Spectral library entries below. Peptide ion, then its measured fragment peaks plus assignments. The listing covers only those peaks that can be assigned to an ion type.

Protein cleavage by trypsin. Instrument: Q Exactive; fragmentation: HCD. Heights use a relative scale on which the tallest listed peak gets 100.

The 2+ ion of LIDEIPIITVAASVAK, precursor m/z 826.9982
• 129.10 — 16 <y1-18>
• 147.11 — 11 <y1>
• 199.18 — 60 <a2>
• 227.18 — 38 <b2>
• 324.23 — 15 <int(IPI)>
• 342.20 — 40 <b3>
• 358.16 — 76 <int(IDE)>
• 425.28 — 9 <int(PIIT)>
• 443.25 — 24 <a4>
• 471.24 — 74 <b4>
• 475.29 — 11 <y5>
• 546.32 — 14 <y6>
• 595.38 — 11 <int(PIITVA)>
• 746.44 — 11 <y8>
• 859.52 — 10 <y9>
• 1069.66 — 100 <y11>
Assignment confidence: 99%

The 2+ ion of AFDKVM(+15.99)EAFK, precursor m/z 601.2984
• 84.08 — 41 <Imm-K-17>
• 102.06 — 5 <Imm-E>
• 120.08 — 100 <Imm-F>
• 129.10 — 75 <y1-18>
• 130.09 — 24 <y1-17>
• 147.11 — 43 <y1>
• 191.12 — 83 <a2>
• 219.11 — 23 <b2>
• 244.13 — 20 <int(DK)>
• 263.10 — 7 <int(FD)>
• 276.17 — 5 <y2-18>
• 294.18 — 23 <y2>
• 334.14 — 6 <b3>
• 348.12 — 5 <int(M(+15.99)EA)>
• 365.22 — 8 <y3>
• 434.73 — 9 <y7^2+>
• 492.25 — 13 <y8^2+>
• 494.26 — 7 <y4>
• 533.78 — 8 <y9-64^2+>
• 561.30 — 9 <b5>
• 565.78 — 12 <y9^2+>
• 569.30 — 26 <precursor-64^2+>
• 577.30 — 16 <y5-64>
• 641.30 — 10 <y5>
• 676.37 — 17 <y6-64>
• 740.36 — 18 <y6>
• 804.46 — 7 <y7-64>
• 837.38 — 7 <b7>
• 868.46 — 7 <y7>
• 919.49 — 17 <y8-64>
• 983.49 — 14 <y8>
Assignment confidence: 99%